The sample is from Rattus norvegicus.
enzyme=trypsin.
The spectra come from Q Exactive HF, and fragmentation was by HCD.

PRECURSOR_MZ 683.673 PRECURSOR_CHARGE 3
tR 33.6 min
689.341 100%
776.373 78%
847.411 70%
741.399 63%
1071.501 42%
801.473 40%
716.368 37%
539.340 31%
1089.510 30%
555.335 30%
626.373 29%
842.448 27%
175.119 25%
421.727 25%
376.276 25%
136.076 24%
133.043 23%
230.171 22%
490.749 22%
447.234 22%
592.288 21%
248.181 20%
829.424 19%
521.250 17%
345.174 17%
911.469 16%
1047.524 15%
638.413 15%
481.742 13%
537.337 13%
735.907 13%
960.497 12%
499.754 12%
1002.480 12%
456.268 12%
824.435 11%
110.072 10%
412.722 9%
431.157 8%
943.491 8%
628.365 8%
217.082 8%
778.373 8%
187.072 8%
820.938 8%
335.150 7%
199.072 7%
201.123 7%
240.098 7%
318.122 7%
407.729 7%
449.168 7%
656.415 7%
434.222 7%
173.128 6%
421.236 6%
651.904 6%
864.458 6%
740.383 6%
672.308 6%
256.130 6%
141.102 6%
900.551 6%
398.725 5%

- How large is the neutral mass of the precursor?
  The value is 2047.997 Da, the product of (m/z − 1.00728) and 3.

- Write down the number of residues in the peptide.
  17 residues in total.

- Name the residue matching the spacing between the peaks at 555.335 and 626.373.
  The gap amounts to 71.038; the matching residue is alanine (A) at residue mass 71.037.

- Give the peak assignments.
  175.119 → y1
335.150 → y2
434.222 → y3
521.250 → y4
592.288 → y5
689.341 → y6
345.174 → y6++
776.373 → y7
847.411 → y8
960.497 → y9
1047.524 → y10
456.268 → b2
555.335 → b3
626.373 → b4
741.399 → b5
842.448 → b6
1002.480 → b7
1089.510 → b8
318.122 → y2-NH3
672.308 → y6-NH3
824.435 → b6-H2O
1071.501 → b8-H2O
173.128 → internal-SL-CO
187.072 → internal-AD
199.072 → internal-DT-H2O
201.123 → internal-SL
217.082 → internal-DT
256.130 → internal-ASP
133.043 → imm(C(cam))
230.171 → whole tag

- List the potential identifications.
  [+229.1629]-PEVADTC[+57.0215]SLASPASVC[+57.0215]R
Certainty: 0.99
Other contenders: nothing close

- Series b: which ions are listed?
  b2, b3, b4, b5, b6, b7 and b8.

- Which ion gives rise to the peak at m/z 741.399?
  That peak, m/z 741.399, is b5: the first 5 residues (PEVAD), charge 1+.